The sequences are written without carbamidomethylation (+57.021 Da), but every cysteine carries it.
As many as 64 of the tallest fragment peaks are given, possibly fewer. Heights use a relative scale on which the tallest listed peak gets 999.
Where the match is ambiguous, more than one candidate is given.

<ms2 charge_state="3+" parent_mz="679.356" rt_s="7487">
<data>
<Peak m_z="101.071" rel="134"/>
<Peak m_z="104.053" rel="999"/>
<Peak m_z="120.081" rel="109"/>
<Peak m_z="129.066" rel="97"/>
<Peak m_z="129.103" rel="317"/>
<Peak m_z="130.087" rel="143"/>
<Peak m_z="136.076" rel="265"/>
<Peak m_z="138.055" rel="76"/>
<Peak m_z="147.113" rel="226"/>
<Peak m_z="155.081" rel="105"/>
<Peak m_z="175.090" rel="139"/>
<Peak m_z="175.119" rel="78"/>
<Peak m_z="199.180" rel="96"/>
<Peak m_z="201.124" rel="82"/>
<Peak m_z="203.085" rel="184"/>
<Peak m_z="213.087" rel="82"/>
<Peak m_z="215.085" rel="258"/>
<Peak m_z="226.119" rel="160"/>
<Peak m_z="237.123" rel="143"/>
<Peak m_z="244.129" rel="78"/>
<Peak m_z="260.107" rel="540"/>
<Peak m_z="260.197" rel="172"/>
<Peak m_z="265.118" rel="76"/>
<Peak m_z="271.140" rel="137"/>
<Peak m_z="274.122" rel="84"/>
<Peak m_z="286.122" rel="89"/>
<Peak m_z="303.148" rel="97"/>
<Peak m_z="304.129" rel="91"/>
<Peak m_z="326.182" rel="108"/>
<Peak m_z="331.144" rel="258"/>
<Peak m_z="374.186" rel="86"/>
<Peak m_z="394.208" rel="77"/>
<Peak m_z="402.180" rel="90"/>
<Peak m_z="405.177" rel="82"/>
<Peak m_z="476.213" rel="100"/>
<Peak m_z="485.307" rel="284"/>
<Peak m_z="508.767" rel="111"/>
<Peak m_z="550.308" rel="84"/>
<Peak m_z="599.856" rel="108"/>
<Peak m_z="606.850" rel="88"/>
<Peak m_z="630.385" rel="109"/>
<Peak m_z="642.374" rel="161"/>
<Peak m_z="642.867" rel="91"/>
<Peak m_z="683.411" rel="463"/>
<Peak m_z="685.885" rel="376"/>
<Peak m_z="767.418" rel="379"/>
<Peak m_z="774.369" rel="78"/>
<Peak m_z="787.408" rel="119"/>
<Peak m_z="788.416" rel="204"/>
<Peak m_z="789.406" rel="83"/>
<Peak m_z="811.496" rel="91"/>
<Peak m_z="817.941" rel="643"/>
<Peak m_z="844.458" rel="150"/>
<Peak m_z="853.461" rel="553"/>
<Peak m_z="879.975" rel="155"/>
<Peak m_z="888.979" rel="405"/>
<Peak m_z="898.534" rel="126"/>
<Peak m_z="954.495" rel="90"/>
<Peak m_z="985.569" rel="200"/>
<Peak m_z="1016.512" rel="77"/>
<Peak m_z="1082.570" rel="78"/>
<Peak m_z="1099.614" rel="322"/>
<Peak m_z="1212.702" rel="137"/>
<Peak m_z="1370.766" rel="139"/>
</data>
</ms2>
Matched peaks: a2 101.071, imm(M) 104.053, b2 129.066, y1-H2O 129.103, y1-NH3 130.087, imm(Y) 136.076, y1 147.113, internal-AM-CO 175.090, internal-AM 203.085, internal-PQ 226.119, internal-TY-CO 237.123, internal-AAT 244.129, b3 260.107, y2 260.197, internal-TY 265.118, internal-AMA 274.122, a4 303.148, b4 331.144, a5 374.186, b5 402.180, y4 485.307, y10++ 550.308, y11++ 606.850, y12++ 642.374, y6 683.411, y13++ 685.885, y14++ 767.418, y7 811.496, y15++ 817.941, y16-H2O++ 844.458, y16++ 853.461, y17-H2O++ 879.975, y17++ 888.979, y8 898.534, y18++ 954.495, y9 985.569, y10 1099.614, y11 1212.702, y13 1370.766
Leading candidate: GAMAATYSALNSSKPTPQLK
Certainty: high
Mods: none
Chemical formula: C88H146N24O29S
Monoisotopic mass: 2035.0408 Da
Backbone bonds with an ion: 16 of 19
Measured neutral mass: 2035.046 Da
Order taken from the database: G1-A2, P15-T16, P17-Q18

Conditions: Sample source (organism): Homo sapiens. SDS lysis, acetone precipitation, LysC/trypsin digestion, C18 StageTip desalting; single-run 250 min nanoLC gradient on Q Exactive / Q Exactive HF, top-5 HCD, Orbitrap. The proteins were cleaved with trypsin. Fragmentation was carried out by HCD.